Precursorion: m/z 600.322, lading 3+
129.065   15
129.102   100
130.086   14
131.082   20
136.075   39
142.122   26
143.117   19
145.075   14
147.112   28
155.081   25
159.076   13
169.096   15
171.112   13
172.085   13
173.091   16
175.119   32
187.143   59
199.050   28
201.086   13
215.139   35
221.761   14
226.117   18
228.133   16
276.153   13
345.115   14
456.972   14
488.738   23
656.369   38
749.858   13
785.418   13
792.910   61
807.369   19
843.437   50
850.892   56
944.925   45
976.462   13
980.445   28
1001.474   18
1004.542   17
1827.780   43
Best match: ITSADGHIESSALLKEK, 90%
Theoretical neutral mass: 1797.9472 Da; Protein: Oxidation resistance protein 1 (OXR1, Q8N573); Protein positions: 534-550
Annotated peaks: 129.10 is y1-H2O; 130.09 is y1-NH3; 147.11 is y1; 187.14 is a2; 215.14 is b2; 276.15 is y2; 656.37 is y12^2; 792.91 is y15^2; 843.44 is y16^2

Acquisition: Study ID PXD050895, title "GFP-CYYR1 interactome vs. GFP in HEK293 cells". The sample under study is from Homo sapiens. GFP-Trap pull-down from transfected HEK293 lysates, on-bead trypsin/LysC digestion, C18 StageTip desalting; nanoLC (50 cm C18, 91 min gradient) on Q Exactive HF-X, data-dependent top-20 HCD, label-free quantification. Experimental condition: strain: HEK293; material: cell lysate; extract: GFP-Trap affinity pull-down. Digestion was done with trypsin. The peptide ions were fragmented by HCD; the mass spectrometer was Q Exactive HF-X.